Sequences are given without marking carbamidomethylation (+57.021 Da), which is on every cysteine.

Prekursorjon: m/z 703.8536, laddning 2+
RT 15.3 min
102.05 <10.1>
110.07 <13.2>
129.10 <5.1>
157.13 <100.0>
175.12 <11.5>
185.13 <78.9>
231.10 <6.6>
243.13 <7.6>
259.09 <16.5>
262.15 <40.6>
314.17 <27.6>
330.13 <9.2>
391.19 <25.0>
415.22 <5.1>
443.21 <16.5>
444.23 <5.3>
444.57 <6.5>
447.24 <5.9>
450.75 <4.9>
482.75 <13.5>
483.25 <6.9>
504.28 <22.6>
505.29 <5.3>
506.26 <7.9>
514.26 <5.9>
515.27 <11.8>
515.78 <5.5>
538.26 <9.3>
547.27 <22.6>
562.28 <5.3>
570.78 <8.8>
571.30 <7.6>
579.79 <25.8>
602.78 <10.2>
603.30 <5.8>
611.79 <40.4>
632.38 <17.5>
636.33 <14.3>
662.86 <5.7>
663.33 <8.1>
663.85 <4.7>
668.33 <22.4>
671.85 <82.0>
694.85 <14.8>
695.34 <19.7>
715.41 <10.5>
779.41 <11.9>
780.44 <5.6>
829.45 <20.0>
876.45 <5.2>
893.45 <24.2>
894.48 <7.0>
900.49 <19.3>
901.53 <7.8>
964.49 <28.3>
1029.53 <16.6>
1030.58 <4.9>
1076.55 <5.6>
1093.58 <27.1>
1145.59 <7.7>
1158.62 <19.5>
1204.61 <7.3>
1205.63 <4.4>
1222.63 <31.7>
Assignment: ALEEANM[Oxidation]KLESR, probability 99%
Mods: oxidation on M7
Theoretical neutral mass: 1405.6871 Da
Error: +3.9 ppm
Explained intensity: 76%
Bond coverage: 11 of 11
Residues whose order the peaks leave open: none
Fragment annotation: [(157.13, "a2"), (671.85, "p-CH4SO++"), (185.13, "b2"), (262.15, "y2"), (611.79, "y10++"), (964.49, "y8"), (314.17, "b3"), (579.79, "y10-CH4SO++"), (391.19, "y3"), (893.45, "y7"), (504.28, "y4"), (547.27, "y9++"), (668.33, "y11++"), (829.45, "y7-CH4SO"), (695.34, "p-H2O++ isotope"), (900.49, "y8-CH4SO"), (632.38, "y5"), (1029.53, "y9-CH4SO"), (443.21, "b4"), (259.09, "internal EE"), (694.85, "p-H2O++"), (636.33, "y11-CH4SO++"), (482.75, "y8++"), (779.41, "y6"), (515.27, "y9-CH4SO++"), (175.12, "y1"), (715.41, "y6-CH4SO"), (602.78, "y10-H2O++"), (102.05, "E immonium"), (538.26, "y9-H2O++"), (330.13, "internal EEA"), (243.13, "internal LE"), (231.10, "internal EE-CO")]

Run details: The sample material stems from Homo sapiens. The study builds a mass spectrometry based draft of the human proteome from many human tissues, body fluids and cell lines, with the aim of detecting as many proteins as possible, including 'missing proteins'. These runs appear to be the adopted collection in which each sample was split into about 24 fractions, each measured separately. enzyme=trypsin. Spectra were acquired by HCD fragmentation.